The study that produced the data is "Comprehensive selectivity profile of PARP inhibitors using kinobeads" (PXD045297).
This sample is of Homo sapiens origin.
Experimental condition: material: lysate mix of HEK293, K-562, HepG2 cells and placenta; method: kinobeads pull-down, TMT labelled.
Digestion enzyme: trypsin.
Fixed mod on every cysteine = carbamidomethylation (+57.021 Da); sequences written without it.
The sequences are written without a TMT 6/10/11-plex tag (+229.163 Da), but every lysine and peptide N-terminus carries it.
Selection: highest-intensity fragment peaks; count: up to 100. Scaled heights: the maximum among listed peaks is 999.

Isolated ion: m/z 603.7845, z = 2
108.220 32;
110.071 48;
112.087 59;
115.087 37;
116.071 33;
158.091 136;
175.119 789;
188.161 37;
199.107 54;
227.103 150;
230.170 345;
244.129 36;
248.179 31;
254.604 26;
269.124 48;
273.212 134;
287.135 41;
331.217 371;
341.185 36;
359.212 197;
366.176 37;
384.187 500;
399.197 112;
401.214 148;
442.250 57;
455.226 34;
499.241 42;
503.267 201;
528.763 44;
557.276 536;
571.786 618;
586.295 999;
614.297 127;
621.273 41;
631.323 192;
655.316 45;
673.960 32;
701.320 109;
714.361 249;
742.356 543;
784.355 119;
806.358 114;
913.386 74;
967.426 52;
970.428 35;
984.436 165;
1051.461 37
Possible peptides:
  EM[+15.9949]DGQPER: 95%
Mods: oxidation on M2
Elemental formula: C45[13C]4H80N13[15N]O19S
Theoretical neutral mass: 1205.5549 Da
Precursor error: -0.4 ppm
Intensity explained: 77%
Backbone bonds with an ion: 5 of 7
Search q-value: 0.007
Source protein: Tyrosine-protein kinase ABL1 (ABL1, P00519)
Residues: 623-630
Protein's organism: Homo sapiens
Precursor neutral mass: 1205.554 Da
Order not fixed by the main ion series: G4-Q5, P6-E7
Matched peaks: 586.295: y5, 175.119: y1, 571.786: parent-CH4SO^2, 742.356: b5-CH4SO, 557.276: b3-CH4SO, 384.187: y3-NH3, 331.217: a1, 230.170: tag ion, 359.212: b1, 227.103: internal-PE, 401.214: y3, 158.091: y1-NH3, 614.297: b4-CH4SO, 784.355: y7-CH4SO, 806.358: b5, 701.320: y6, 112.087: imm R-NH3, 442.250: b2-CH4SO, 199.107: internal-PE-CO, 621.273: b3, 287.135: y2-NH3